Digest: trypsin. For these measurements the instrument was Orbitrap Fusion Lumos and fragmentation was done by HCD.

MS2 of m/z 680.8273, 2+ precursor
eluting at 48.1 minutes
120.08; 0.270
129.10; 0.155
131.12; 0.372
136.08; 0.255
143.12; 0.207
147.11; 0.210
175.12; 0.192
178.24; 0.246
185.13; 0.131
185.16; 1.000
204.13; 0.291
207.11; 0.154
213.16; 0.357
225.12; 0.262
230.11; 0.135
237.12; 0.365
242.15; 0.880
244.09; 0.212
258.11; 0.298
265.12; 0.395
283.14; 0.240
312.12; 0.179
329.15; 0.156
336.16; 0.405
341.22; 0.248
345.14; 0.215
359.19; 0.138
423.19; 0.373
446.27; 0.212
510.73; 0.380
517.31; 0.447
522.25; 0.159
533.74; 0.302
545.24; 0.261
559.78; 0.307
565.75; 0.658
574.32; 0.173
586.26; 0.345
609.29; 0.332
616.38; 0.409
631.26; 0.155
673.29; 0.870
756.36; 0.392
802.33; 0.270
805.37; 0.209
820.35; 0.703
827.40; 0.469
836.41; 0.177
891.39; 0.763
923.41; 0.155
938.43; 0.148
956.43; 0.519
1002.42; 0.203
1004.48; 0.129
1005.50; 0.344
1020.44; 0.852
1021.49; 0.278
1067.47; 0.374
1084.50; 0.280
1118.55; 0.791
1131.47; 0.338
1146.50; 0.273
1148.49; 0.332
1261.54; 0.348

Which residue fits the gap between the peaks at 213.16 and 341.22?
The residue matching the gap of 128.06 is glutamine (Q), residue mass 128.06.

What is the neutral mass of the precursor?
With 1.00728 as the proton mass, (m/z − 1.00728) × 2 = 1359.640 Da.

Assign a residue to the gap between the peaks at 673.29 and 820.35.
The match is phenylalanine (F): gap 147.06, residue mass 147.07.

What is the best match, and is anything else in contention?
VLQEAFSYM[Oxidation]EK, 99%

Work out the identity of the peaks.
120.08 imm. F | 129.10 y1-H2O | 136.08 imm. Y | 147.11 y1 | 185.16 a2 | 213.16 b2 | 329.15 QEA internal | 341.22 b3 | 359.19 y3-CH4SO | 423.19 y3 | 522.25 y4-CH4SO | 565.75 y9-H2O²⁺ | 586.26 y4 | 609.29 y5-CH4SO | 673.29 y5 | 756.36 y6-CH4SO | 802.33 y6-H2O | 820.35 y6 | 827.40 y7-CH4SO | 891.39 y7 | 956.43 y8-CH4SO | 1002.42 y8-H2O | 1020.44 y8 | 1084.50 y9-CH4SO | 1131.47 y9-NH3 | 1148.49 y9

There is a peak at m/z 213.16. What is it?
m/z 213.16 is identified as b2, representing the first 2 residues (VL), charge 1+.

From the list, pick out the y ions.
y1, y3, y4, y5, y6, y7, y8 and y9.

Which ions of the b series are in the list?
b2 and b3.